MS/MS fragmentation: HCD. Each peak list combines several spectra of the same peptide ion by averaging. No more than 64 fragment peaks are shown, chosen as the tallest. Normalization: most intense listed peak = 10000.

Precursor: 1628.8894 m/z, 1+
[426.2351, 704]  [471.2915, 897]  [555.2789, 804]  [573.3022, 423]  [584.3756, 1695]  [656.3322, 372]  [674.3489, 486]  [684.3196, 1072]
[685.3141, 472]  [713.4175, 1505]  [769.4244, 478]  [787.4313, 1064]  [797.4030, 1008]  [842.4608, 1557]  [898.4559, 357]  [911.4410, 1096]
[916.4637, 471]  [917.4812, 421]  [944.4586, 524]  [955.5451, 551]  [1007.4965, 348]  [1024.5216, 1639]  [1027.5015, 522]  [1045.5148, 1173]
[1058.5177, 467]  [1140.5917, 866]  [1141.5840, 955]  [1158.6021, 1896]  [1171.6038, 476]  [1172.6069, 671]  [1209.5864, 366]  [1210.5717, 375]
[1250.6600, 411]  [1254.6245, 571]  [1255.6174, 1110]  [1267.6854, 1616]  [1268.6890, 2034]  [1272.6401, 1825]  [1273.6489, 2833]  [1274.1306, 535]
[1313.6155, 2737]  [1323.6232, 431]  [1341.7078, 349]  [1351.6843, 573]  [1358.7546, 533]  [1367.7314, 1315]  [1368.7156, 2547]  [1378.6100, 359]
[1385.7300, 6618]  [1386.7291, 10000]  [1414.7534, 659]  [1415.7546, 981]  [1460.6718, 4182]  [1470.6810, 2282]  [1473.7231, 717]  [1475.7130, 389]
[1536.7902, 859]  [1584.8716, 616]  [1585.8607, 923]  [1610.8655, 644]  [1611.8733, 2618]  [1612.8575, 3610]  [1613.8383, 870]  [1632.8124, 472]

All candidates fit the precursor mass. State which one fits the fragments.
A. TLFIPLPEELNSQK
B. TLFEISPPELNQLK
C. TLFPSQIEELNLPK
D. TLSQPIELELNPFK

(C)
Totals of matched b and y ions: 3 for A, 2 for B, 13 for C and 2 for D.

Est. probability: 0.99
Peak annotations:
y4+ 471.2915
y5+ 584.3756
y6+ 713.4175
y7+ 842.4608
y8+ 955.5451
y11+ 1267.6854
y12+ 1414.7534
b6+ 674.3489
b7+ 787.4313
b9+ 1045.5148
b10+ 1158.6021
b11+ 1272.6401
b12+ 1385.7300
y11-NH3+ 1250.6600
b7-H2O+ 769.4244
b8-H2O+ 898.4559
b9-H2O+ 1027.5015
b10-H2O+ 1140.5917
b10-NH3+ 1141.5840
b11-H2O+ 1254.6245
b11-NH3+ 1255.6174
precursor-H2O+ 1610.8655
int PSQI 426.2351
int PSQIE 555.2789
int PSQIEE 684.3196
int PSQIEE 13C 685.3141
y11+ 13C 1268.6890
b11+ 13C 1273.6489
b12+ 13C 1386.7291
y12+ 13C 1415.7546